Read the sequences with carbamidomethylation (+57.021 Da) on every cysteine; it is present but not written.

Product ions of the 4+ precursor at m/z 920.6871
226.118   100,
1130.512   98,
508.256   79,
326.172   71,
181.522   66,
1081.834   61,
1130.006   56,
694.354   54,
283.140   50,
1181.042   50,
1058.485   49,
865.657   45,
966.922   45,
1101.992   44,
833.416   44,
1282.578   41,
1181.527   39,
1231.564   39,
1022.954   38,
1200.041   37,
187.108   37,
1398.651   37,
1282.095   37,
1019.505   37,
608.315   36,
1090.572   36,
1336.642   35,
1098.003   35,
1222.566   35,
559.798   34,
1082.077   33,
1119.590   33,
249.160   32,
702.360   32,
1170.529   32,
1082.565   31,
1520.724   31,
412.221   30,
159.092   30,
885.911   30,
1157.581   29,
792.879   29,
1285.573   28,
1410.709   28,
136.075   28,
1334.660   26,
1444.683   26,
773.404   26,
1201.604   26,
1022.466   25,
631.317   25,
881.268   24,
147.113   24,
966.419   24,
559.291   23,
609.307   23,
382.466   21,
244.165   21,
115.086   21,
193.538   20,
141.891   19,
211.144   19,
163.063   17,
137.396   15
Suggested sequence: VSPQGPQPLDVTTTGSALCWWLDSM(ox)YAAHM(ox)SLK
Confidence: 90%
Other possibilities: none
PTMs: oxidation on M25 and oxidation on M30
Theoretical neutral mass: 3678.7157 Da
Mass error: +1.0 ppm
Cleavages seen: 14 of 32
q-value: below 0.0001
Taxon: Toxoplasma gondii
Measured neutral mass: 3678.719 Da
Order not fixed by the main ion series: V1-S2, P3-Q4, G5-Q7, P8-D10, V11-T14, G15-A17, L18-C19, S24-Y26, H29-L32
Explained peaks:
imm Y	136.075
y1	147.113
imm W	159.092
b2	187.108
int. PQG	283.140
int. PLD	326.172
b4	412.221
int. PQGPQ	508.256
y5	631.317
b7	694.354
y6	702.360
y7	773.404
y14²⁺	885.911
b10	1019.505
y16²⁺	1022.466
y19-CH4SO²⁺	1098.003
y19²⁺	1130.006
y19²⁺ M+1	1130.512
y10	1170.529
b12-H2O	1201.604
y11	1285.573
y12	1398.651
y13-CH4SO	1520.724

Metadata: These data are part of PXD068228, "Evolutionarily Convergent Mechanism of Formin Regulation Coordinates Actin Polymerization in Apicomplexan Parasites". Biological source: Toxoplasma gondii ME49. The sample: strain: ME49; extract: in-gel tryptic digest. For digestion, trypsin was used. The measurements were made on Orbitrap Eclipse.